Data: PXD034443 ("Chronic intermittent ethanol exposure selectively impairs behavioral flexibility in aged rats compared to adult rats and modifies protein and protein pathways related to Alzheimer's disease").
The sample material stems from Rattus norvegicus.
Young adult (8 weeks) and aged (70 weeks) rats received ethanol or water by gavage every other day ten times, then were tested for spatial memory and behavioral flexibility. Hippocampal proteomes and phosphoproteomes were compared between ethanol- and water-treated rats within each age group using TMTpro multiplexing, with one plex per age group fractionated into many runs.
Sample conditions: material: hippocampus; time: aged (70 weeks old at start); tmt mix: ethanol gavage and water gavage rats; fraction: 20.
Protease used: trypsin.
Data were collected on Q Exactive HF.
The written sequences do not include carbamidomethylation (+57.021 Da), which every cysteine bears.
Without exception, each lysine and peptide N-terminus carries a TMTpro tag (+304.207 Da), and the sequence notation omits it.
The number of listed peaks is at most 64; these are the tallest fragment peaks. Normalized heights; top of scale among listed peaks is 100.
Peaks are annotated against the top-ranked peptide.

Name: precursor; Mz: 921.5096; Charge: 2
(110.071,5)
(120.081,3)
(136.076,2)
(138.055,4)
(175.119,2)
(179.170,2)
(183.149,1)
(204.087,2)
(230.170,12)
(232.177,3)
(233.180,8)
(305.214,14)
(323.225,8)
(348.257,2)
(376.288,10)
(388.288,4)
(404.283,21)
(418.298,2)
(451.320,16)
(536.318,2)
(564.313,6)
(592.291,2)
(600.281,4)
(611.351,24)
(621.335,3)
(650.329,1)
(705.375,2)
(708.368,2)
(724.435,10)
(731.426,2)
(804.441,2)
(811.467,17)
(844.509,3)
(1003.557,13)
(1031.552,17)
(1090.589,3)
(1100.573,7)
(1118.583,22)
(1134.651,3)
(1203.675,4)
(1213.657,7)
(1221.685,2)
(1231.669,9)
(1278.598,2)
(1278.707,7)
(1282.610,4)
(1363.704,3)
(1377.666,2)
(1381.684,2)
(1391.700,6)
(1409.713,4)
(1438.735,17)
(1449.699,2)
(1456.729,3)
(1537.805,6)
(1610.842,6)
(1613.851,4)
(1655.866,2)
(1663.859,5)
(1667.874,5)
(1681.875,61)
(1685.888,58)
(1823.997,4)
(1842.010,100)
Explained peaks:
y1 451.320
y2 611.351
y3 724.435
y4 811.467
y7 1134.651
y8 1221.685
y9 1278.707
y10 1438.735
b1 404.283
b2 564.313
b3 621.335
b4 708.368
b7 1031.552
b8 1118.583
b9 1231.669
b10 1391.700
y8-H2O 1203.675
b8-H2O 1100.573
b9-H2O 1213.657
a1 376.288
a2 536.318
a7 1003.557
a8 1090.589
a10 1363.704
precursor 1842.010
tag ion 305.214
Putative peptide: VCGSN[Ammonia-loss]LLSICK
Reliability: 0.70
Lower-ranked matches: n/a
Neutral mass: 1841.005 Da